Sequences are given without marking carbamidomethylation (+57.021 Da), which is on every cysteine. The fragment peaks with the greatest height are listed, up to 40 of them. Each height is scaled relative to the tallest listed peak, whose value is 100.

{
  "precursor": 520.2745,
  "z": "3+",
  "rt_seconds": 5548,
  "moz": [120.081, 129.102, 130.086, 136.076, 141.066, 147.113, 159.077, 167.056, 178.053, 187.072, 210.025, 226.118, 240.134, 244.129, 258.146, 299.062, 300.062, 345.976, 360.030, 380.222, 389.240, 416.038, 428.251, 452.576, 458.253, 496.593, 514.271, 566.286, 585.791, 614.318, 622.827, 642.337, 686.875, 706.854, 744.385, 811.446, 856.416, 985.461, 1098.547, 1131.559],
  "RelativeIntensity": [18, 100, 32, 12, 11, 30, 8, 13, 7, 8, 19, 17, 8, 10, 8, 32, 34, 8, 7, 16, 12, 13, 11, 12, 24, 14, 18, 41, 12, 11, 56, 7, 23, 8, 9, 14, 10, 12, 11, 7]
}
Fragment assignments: 147.113 -> y(1) +K, 389.240 -> y(3) +LE, 380.222 -> y(6)++ +VRD, 1131.559 -> y(9) +NEE, 566.286 -> y(9)++, 622.827 -> y(10)++ +L, 686.875 -> y(11)++ +K, 458.253 -> y(11)+++, 744.385 -> y(12)++ +D, 496.593 -> y(12)+++, 187.072 -> b(2) +AD, 428.251 -> b(4) +KL, 585.791 -> b(10)++, 642.337 -> b(11)++ +L, 706.854 -> b(12)++ +E, 129.102 -> y(1)-H2O, 130.086 -> y(1)-NH3, 258.146 -> y(2)-H2O, 614.318 -> y(10)-NH3++, 159.077 -> a(2), 514.271 -> precursor-H2O+++, 244.129 -> internal DK
ID: ADKLNEEVRDLEK [firm, 99%]
Modifications: none
Precursor error: +1.2 ppm
Source protein: Tropomyosin-2 (Tm2, P09491)
Position in protein: 36-48
Observed mass: 1557.802 Da

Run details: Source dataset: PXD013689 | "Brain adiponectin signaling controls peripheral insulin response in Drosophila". Material from Drosophila melanogaster was analysed. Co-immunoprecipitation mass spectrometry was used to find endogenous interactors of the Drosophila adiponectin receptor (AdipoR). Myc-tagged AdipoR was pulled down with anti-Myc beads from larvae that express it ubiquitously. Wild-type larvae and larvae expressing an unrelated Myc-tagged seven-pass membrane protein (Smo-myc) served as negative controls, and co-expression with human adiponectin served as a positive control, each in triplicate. Recorded for this sample: material: whole larvae lysate; extract: anti-Myc immunoprecipitation. Proteins were digested with trypsin. Mass spectrometer used: Q Exactive.